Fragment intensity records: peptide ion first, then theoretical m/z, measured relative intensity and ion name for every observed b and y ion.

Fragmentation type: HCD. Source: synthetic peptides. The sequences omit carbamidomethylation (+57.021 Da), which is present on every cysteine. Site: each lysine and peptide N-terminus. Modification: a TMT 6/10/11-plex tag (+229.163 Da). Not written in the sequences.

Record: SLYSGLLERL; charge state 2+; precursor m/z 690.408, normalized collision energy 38
[132.102] 7 [y1]
[288.203] 81 [y2]
[317.202] 100 [b1]
[417.246] 10 [y3]
[430.286] 61 [b2]
[530.330] 8 [y4]
[593.350] 36 [b3]
[624.861] 43 [b9^2+]
[643.414] 4 [y5]
[680.382] 20 [b4]
[700.435] 12 [y6]
[737.403] 74 [b5]
[787.467] 18 [y7]
[850.487] 73 [b6]
[950.531] 26 [y8]
[963.571] 23 [b7]
[1063.615] 16 [y9]
[1092.614] 20 [b8]

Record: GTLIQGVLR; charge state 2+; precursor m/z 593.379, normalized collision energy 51
[175.119] 100 [y1]
[287.192] 14 [b1]
[288.203] 7 [y2]
[388.239] 55 [b2]
[444.293] 6 [y4]
[501.323] 79 [b3]
[572.352] 3 [y5]
[614.407] 29 [b4]
[685.436] 3 [y6]
[742.466] 13 [b5]
[798.520] 2 [y7]
[799.488] 8 [b6]

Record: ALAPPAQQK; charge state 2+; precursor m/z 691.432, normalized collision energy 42
[301.207] 85 [b1]
[376.276] 55 [y1]
[400.745] 7 [y5^2+]
[414.291] 100 [b2]
[449.271] 21 [y6^2+]
[485.328] 75 [b3]
[504.334] 27 [y2]
[582.381] 4 [b4]
[632.393] 14 [y3]
[703.430] 9 [y4]
[800.483] 34 [y5]
[897.536] 70 [y6]
[968.573] 9 [y7]